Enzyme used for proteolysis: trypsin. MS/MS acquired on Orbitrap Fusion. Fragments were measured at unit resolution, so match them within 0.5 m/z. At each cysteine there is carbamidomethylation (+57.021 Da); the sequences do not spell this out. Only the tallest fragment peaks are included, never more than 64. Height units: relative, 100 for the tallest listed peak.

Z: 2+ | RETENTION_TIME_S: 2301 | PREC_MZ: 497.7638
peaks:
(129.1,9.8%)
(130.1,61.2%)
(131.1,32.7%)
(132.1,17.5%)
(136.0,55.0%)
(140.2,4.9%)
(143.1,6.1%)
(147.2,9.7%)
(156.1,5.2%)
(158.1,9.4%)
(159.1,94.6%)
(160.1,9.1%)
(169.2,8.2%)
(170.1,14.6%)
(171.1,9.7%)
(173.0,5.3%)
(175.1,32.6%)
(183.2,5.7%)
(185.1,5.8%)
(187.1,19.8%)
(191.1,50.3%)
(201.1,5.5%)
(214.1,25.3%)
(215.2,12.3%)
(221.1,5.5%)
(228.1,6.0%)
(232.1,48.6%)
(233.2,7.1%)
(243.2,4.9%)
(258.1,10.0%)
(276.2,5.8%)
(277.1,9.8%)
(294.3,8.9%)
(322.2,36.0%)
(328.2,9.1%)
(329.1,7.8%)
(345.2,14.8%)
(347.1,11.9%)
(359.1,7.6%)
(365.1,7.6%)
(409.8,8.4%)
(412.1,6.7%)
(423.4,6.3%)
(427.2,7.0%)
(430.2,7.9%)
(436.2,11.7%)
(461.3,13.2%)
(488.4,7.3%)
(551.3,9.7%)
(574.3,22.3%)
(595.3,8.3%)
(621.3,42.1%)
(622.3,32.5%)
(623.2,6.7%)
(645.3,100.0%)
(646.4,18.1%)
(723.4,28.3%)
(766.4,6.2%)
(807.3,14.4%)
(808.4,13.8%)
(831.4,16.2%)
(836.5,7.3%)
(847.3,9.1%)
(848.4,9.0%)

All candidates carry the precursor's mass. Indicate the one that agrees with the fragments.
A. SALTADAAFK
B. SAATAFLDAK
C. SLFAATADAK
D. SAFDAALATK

A fits best. Ion matches (b and y): 11 for A, 4 for B, 3 for C and 6 for D.

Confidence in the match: very strong, 99%
Marked peaks: 129.1 -> y1-H2O; 147.2 -> y1; 159.1 -> b2; 277.1 -> y2-NH3; 294.3 -> y2; 345.2 -> a4; 347.1 -> y3-H2O; 365.1 -> y3; 436.2 -> y4; 551.3 -> y5; 622.3 -> y6; 623.2 -> y6 13C; 723.4 -> y7; 836.5 -> y8